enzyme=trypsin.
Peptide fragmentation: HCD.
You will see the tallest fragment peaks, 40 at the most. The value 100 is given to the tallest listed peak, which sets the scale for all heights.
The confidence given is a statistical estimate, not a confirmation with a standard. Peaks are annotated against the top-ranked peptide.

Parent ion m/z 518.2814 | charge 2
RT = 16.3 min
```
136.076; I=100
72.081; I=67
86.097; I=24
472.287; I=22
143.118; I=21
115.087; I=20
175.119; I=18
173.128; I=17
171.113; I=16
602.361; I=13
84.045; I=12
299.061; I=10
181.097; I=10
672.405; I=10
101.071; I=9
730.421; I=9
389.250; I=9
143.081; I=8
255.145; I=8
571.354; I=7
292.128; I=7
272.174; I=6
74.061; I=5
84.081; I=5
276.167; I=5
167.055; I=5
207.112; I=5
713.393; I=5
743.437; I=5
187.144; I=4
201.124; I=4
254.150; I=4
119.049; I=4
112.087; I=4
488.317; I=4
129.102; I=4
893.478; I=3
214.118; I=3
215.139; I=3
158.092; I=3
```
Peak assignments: imm. V at 72.08 | imm. T at 74.06 | imm. Q-17 at 84.05 | imm. L/I at 86.10 | imm. Q at 101.07 | imm. R-17 at 112.09 | a2 at 115.09 | imm. Y at 136.08 | b2 at 143.08 | y1-17 at 158.09 | y1 at 175.12 | internal LT-28 at 187.14 | internal NV at 214.12 | internal LT at 215.14 | y2 at 276.17 | internal YQ at 292.13 | y3 at 389.25 | y4 at 488.32 | y5 at 602.36 | y6-17 at 713.39 | y6 at 730.42 | y7 at 893.48
Possible peptides:
- AAYQNVLTR (99%)
Modifications: none
Precursor error: -2.6 ppm
Intensity explained: 67%
Cleavages seen: 7 of 8
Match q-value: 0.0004
Observed mass: 1034.548 Da